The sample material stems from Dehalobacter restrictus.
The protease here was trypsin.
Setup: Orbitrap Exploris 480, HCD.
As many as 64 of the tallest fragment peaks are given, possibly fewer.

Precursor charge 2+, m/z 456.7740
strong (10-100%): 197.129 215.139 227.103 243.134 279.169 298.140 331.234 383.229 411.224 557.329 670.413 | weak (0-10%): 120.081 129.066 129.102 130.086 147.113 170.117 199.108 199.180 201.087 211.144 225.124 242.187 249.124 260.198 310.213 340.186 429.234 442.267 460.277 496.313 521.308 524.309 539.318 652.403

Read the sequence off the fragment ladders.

The neutral mass is 911.533 Da for the 2+ precursor at m/z 456.7740.

Stepping through the y ions from the C-terminus, beginning from water plus a proton (19.018):
y1 147.113: +128.095 = K
y2 260.198: +113.085 = L/I
y3 331.234: +71.036 = A
y4 460.277: +129.043 = E
y5 557.329: +97.052 = P
y6 670.413: +113.084 = L/I
How far from the last y ion to MH+? 242.13 = a mass that would fit E + L/I, or K + N

Result: [242.13]LPEALK, incomplete where a mass is shown. Any L could be I.

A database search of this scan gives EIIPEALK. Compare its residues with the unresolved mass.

EI accounts for the 242.13 gap (calc. 242.127).
The whole peptide comes to 911.533 Da, against 911.533 measured.

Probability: 99%
Ions assigned: y1+ at 147.113 | y2+ at 260.198 | y3+ at 331.234 | y4+ at 460.277 | y5+ at 557.329 | y5++ at 279.169 | y6+ at 670.413 | b2+ at 243.134 | y1-H2O+ at 129.102 | y1-NH3+ at 130.086 | y2-H2O+ at 242.187 | y4-H2O+ at 442.267 | y5-H2O+ at 539.318 | y6-H2O+ at 652.403 | b2-H2O+ at 225.124 | a2+ at 215.139 | int. PE-CO at 199.108 | int. EA at 201.087 | int. IP at 211.144 | int. PE at 227.103 | int. PEA at 298.140 | int. IPE at 340.186 | int. IPEA at 411.224